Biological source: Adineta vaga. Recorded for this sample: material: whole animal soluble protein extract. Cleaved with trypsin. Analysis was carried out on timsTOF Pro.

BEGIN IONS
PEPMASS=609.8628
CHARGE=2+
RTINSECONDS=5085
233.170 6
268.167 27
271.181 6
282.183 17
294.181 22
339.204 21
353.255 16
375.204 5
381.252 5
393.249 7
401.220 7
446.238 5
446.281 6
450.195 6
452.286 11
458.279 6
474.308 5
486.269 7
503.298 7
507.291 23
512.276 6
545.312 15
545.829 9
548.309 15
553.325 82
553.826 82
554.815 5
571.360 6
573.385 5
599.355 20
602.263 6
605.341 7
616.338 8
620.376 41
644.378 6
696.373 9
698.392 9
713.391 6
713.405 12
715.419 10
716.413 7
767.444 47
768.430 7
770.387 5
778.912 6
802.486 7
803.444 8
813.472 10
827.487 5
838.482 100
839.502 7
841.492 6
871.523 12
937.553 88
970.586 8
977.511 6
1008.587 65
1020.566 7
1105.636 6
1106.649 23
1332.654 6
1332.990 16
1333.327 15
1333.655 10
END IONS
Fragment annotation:
internal-PAV 268.167
b3 282.183
y2 294.181
internal-PAVA 339.204
a4 353.255
internal-FLN 375.204
b4 381.252
y3 393.249
internal-AFLN 446.238
b5 452.286
internal-PAVAF 486.269
y4 507.291
y10²⁺ 553.325
y10²⁺ isotope 553.826
a6 571.360
b6 599.355
y5 620.376
y6 767.444
y7 838.482
y8 937.553
y9 1008.587
y10 1105.636
Likeliest peptide: LPAVAFLNVFK
Chance of being right: 0.99
Also possible: none in contention
Modifications: none
Calculated monoisotopic mass: 1217.7172 Da
Mass error: -5.1 ppm
Share of listed intensity explained: 67%
Cleavages seen: 9 of 10
Observed mass: 1217.711 Da